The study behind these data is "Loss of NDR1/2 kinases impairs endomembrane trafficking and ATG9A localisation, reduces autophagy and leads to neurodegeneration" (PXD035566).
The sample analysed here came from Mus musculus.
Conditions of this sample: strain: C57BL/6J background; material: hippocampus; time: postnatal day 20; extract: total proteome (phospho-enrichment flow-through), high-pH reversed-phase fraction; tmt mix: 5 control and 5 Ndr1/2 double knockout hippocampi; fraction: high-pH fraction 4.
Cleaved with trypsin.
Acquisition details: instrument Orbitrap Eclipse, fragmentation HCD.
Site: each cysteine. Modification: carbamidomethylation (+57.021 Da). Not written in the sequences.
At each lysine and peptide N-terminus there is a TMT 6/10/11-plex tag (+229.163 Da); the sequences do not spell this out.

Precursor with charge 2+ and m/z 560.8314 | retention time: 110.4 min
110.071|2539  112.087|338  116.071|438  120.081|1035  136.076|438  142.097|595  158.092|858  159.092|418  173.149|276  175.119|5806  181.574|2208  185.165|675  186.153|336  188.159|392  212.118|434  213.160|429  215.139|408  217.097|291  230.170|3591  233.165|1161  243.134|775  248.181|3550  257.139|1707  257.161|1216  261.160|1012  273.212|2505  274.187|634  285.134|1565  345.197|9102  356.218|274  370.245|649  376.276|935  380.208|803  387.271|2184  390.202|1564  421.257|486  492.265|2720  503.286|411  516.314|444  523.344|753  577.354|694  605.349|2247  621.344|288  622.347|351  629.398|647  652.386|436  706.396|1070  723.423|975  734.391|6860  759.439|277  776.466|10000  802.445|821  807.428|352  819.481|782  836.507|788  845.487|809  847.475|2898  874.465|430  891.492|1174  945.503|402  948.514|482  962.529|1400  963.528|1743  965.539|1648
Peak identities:
ion	m/z
y1	175.119
y2	274.187
y3	387.271
y4	516.314
y5	629.398
y6	776.466
b1	345.197
b2	492.265
b3	605.349
b4	734.391
b5	847.475
y1-17	158.092
y2-17	257.161
y3-17	370.245
y6-17	759.439
a3	577.354
a4	706.396
a5	819.481
internal-LV-28	185.165
internal-LV	213.160
internal-IE-28	215.139
internal-FI-28	233.165
internal-IE	243.134
internal-FI	261.160
internal-IEL	356.218
internal-FIE	390.202
internal-FIEL	503.286
imm(R-17)	112.087
imm(F)	120.081
cleaved tag	230.170
Assignment: N(+0.98)FIELVR
Match confidence: 99%
Competing matches: none
Mass error: -0.8 ppm
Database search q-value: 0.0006
Protein: Solute carrier family 12 member 5 (Slc12a5, Q91V14)
Protein's organism: Mus musculus
Residues the ladder does not order: none